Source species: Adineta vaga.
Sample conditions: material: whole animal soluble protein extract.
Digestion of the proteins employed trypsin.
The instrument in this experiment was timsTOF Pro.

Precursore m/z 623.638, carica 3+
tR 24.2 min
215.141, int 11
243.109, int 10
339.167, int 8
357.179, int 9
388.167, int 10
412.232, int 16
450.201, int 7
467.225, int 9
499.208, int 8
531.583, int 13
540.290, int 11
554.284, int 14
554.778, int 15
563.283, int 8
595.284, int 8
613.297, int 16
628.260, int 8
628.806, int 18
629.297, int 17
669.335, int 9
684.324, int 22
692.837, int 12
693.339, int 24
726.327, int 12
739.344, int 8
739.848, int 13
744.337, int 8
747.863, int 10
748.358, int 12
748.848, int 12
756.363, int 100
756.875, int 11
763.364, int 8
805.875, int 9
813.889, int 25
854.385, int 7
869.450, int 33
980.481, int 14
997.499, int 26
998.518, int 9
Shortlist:
  ELNQQMQQISEQHQK - 99%
Share of listed intensity explained: 79%
Precursor neutral mass: 1867.892 Da
Order taken from the database: E1-L2, H13-K15
Labelled peaks: a2 at 215.14 | internal NQ at 243.11 | b3-H2O at 339.17 | b3 at 357.18 | internal QQM at 388.17 | y3 at 412.23 | b4-H2O at 467.23 | y4 at 540.29 | y9-H2O^2 at 554.28 | y9-NH3^2 at 554.78 | y9^2 at 563.28 | b5-H2O at 595.28 | b5 at 613.30 | y10^2 at 628.81 | y5 at 669.34 | y11-NH3^2 at 684.32 | y11^2 at 692.84 | b6-H2O at 726.33 | y6-NH3 at 739.34 | b6 at 744.34 | y12-H2O^2 at 747.86 | y12-NH3^2 at 748.36 | y6 at 756.36 | y12^2 at 756.88 | y13^2 at 813.89 | b7-H2O at 854.39 | y7 at 869.45 | y8-NH3 at 980.48 | y8 at 997.50